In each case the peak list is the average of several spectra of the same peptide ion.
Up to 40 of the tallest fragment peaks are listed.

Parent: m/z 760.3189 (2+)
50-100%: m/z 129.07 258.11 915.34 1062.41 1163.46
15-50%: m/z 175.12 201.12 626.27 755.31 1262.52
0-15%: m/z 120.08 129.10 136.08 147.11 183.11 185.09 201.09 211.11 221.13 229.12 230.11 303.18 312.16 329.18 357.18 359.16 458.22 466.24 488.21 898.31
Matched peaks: 175.12 y1; 303.18 y2; 466.24 y3; 626.27 y4; 755.31 y5; 915.34 y6; 1062.41 y7; 1163.46 y8; 1262.52 y9; 129.07 b2; 258.11 b3; 357.18 b4; 458.22 b5; 230.11 a3; 329.18 a4; 183.11 int VT-H2O; 201.09 int AE; 201.12 int VT; 211.11 int EV-H2O; 229.12 int EV; 120.08 imm. F; 136.08 imm. Y
Match: GAEVTFC(+57.02)EC(+57.02)YQR
Match confidence: high, 99%
Modifications: carbamidomethylation on C7 and carbamidomethylation on C9
Elemental formula: C63H94N18O22S2
Matched intensity: 93%
From protein: Uroporphyrinogen-III synthase (hemD, P09126)
Species: Escherichia coli

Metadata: The sample was sourced from Escherichia coli. Precursor fragmentation: HCD.